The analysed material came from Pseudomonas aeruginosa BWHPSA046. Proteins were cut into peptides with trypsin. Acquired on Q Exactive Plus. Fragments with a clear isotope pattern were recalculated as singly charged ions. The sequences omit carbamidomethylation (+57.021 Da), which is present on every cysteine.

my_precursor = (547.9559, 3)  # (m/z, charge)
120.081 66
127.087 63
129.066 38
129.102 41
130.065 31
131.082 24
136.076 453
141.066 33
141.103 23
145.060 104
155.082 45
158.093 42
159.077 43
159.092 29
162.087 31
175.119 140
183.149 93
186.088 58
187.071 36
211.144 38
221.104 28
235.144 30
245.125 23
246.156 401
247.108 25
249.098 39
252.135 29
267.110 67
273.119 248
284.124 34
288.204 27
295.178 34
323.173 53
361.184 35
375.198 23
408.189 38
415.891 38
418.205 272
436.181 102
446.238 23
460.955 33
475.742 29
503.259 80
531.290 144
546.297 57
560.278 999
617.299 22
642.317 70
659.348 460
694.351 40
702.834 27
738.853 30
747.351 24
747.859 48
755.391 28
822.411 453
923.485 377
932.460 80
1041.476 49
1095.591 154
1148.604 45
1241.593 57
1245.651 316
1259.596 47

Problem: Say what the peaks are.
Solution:
ion	m/z
y1 +R	175.119
y5	642.317
y6 +L	755.391
y8 +PA	923.485
y10²⁺ +PA	546.297
y11 +G	1148.604
y12 +P	1245.651
b2 +GE	187.071
b3 +P	284.124
y1-NH3	158.093
a2	159.077

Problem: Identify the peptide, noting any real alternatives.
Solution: GEPLPGPAPALACHVR [confident]